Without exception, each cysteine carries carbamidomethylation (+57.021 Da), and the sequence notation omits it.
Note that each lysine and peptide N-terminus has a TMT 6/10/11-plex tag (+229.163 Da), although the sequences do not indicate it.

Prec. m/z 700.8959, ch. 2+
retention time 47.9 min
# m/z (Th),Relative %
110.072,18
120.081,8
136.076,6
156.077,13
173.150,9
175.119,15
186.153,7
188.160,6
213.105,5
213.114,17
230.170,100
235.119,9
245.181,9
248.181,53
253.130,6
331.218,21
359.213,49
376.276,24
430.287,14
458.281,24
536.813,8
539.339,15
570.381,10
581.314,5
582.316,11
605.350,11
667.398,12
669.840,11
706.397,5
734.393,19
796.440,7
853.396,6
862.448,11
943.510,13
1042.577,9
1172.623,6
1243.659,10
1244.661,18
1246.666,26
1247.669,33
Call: EVFEQYK
Probability correct: 99%
Alternatives: none
Share of listed intensity explained: 53%
Organism: Synechococcus elongatus
Measured neutral mass: 1399.777 Da
Peak labels:
m/z 120.081: F immonium
m/z 136.076: Y immonium
m/z 230.170: intact tag
m/z 331.218: a1
m/z 359.213: b1
m/z 376.276: y1
m/z 430.287: a2
m/z 458.281: b2
m/z 539.339: y2
m/z 605.350: b3
m/z 667.398: y3
m/z 706.397: a4
m/z 734.393: b4
m/z 796.440: y4
m/z 862.448: b5
m/z 943.510: y5
m/z 1042.577: y6

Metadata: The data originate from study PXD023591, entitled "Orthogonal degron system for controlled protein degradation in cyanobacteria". Source species: Synechococcus elongatus PCC 7942 = FACHB-805. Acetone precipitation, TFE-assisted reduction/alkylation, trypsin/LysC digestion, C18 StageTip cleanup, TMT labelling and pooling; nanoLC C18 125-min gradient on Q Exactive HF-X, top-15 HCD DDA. Conditions of this sample: strain: PCC 7942; method: TMT labelling, nanoLC-MS/MS Q Exactive HF-X, HCD DDA; mixed conditions: uninduced, 2 h induced, 4 h induced degron system (3 replicates each). For digestion, trypsin was used.